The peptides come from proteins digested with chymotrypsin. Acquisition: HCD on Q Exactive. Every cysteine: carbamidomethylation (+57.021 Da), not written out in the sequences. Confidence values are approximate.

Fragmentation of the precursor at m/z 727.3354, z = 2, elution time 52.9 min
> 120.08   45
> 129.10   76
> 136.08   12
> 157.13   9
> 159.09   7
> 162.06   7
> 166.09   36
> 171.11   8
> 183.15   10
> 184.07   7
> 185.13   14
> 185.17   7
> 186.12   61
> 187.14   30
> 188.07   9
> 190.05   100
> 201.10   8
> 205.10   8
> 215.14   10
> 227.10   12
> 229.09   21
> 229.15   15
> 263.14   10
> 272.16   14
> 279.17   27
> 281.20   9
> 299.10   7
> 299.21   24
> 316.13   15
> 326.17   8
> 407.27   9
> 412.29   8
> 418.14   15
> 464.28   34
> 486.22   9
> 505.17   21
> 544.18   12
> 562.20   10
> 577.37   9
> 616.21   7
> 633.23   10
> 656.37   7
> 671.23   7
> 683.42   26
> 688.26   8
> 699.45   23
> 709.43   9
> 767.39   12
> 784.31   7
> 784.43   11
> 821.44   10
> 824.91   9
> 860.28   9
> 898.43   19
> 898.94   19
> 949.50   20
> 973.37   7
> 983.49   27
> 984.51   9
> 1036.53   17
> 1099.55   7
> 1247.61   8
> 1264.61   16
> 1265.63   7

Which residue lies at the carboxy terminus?
Phenylalanine (F)

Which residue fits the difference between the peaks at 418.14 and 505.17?
The difference is 87.03, which corresponds to serine (S), residue mass 87.03.

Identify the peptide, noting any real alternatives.
(+42.01)-M(+15.99)NNSGADEIGKLF (99%)

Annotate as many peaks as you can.
190.05	b1+
186.12	int. GK
120.08	F immonium
166.09	y1+
464.28	y4+
279.17	y2+
299.21	int. IGK
505.17	b4+
229.09	int. NN
949.50	y9+
1036.53	y10+
1264.61	y12+
316.13	int. NNS
418.14	b3+
544.18	b5-H2O+
562.20	b5+
821.44	y7+
633.23	b6+
407.27	y3+
860.28	b8-NH3+
577.37	y5+
412.29	int. IGKL
171.11	int. IG
201.10	int. NN-CO
973.37	b9-NH3+
162.06	a1+
616.21	b6-NH3+

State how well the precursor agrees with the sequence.
m/z (calc) = 727.3350; error = +0.5 ppm.

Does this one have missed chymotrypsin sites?
Yes: after L12 (1 in all).

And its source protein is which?
DAZ-associated protein 1 (DAZAP1, Q96EP5), residues 1 to 13.

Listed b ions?
b1, b3, b4, b5 and b6.